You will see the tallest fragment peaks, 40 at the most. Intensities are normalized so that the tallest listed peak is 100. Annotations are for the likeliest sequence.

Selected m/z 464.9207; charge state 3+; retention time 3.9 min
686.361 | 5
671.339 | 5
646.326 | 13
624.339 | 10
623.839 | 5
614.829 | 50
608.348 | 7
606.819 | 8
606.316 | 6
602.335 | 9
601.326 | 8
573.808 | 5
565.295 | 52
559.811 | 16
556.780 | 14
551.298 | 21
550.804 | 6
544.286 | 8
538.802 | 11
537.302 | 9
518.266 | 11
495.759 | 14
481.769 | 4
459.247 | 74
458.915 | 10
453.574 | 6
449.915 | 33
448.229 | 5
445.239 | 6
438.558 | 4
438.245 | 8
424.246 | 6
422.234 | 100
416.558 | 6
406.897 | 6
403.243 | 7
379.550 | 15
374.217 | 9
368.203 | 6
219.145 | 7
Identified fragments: y4 = 518.266 | y5 +Q = 646.326 | y8²⁺ +STR = 495.759 | y9²⁺ +R = 573.808 | b3 +FVR = 403.243 | b6²⁺ +STR = 374.217 | b7²⁺ +Q = 438.245 | b8²⁺ +S = 481.769 | b9²⁺ +R = 559.811 | b10²⁺ +Q = 623.839 | y9-NH3²⁺ = 565.295 | b9-H2O²⁺ = 550.804 | b9-NH3²⁺ = 551.298 | b10-H2O²⁺ = 614.829 | a2 = 219.145 | precursor-H2O³⁺ = 458.915 | precursor-NH3³⁺ = 459.247
Likeliest peptide: FVRSTRQSRQQ, 0.99
Modifications: none
Molecular formula: C57H97N23O18
Calculated mass: 1391.7382 Da
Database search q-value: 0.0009
Protein match: 5-taurinomethyluridine-[tRNA] synthase subunit MTO1, mitochondrial (Mto1, Q923Z3)
Protein positions: 659-669
Residues the ladder does not order: F1-V2, S4-R6

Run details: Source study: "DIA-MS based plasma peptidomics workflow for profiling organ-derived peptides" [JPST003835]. Sample: Mus musculus. The sample: material: kidney; extract: endogenous peptide extract. The experiment did not involve protease digestion of the sample. For these measurements the instrument was timsTOF HT.